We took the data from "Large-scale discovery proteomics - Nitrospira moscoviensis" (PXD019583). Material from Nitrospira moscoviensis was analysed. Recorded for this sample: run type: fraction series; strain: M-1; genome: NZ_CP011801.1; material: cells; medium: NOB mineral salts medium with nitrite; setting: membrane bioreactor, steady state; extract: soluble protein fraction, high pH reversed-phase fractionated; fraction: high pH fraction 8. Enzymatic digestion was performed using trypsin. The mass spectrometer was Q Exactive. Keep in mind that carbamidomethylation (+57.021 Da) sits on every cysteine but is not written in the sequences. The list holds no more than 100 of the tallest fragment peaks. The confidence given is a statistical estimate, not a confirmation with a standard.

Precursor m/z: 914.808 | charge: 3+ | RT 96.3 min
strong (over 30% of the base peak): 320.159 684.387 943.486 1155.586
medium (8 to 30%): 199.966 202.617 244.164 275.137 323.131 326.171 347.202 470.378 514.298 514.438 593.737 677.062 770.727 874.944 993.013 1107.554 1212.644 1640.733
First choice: TAFIPLDVHGYMRPITALFHDATR
Match confidence: 0.90
Competing matches: none close
PTMs: none
Calculated mass: 2741.4112 Da
Explained intensity: 45%
Measured neutral mass: 2741.402 Da
Order taken from the database: T1-F3, P5-D7, V8-H9, G10-D21, A22-R24
Identified fragments: 347.202 y3, 874.944 y15²⁺, 993.013 y17²⁺, 1155.586 y20²⁺, 320.159 b3, 326.171 int PLD